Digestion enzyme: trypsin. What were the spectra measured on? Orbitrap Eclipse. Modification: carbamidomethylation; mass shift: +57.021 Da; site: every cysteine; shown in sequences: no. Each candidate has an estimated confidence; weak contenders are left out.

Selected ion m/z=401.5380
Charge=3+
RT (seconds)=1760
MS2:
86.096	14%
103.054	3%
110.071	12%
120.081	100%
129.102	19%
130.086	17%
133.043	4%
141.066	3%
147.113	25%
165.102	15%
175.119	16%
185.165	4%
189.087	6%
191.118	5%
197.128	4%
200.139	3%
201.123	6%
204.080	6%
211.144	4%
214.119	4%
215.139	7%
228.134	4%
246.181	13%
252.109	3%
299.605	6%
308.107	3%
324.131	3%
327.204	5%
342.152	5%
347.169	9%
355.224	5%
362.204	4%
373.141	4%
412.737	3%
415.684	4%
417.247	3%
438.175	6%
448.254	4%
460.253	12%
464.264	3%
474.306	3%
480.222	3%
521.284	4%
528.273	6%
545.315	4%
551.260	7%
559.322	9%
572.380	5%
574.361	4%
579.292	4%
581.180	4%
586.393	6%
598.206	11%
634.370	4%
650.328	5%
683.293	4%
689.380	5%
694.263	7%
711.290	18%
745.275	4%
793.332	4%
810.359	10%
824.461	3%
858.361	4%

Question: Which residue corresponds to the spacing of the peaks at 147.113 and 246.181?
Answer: Gap of 99.068 observed, consistent with residue mass 99.068 for valine (V).

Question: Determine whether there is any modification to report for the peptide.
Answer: None to report.

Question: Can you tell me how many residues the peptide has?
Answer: Residue count: 10.

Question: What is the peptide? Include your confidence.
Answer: FCADHNLVVK 99%

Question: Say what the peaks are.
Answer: immonium L/I 86.096, immonium H 110.071, immonium F 120.081, y1-H2O+ 129.102, y1-NH3+ 130.086, immonium C(cam) 133.043, y1+ 147.113, internal NL-CO 200.139, internal NL 228.134, y2+ 246.181, internal HN 252.109, b2+ 308.107, internal ADH 324.131, internal NLV 327.204, y6++ 355.224, b6++ 373.141, y7++ 412.737, internal ADHN 438.175, y8++ 448.254, internal HNLV 464.264, internal DHNL 480.222, y9++ 528.273, y5+ 572.380, b6+ 745.275, y7+ 824.461, b7+ 858.361

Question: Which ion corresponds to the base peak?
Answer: The ion immonium F gives the peak at m/z 120.081; it corresponds to the immonium ion of phenylalanine.

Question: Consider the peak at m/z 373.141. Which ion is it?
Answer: The signal at m/z 373.141 corresponds to b6++, namely the first 6 residues (FCADHN), charge 2+.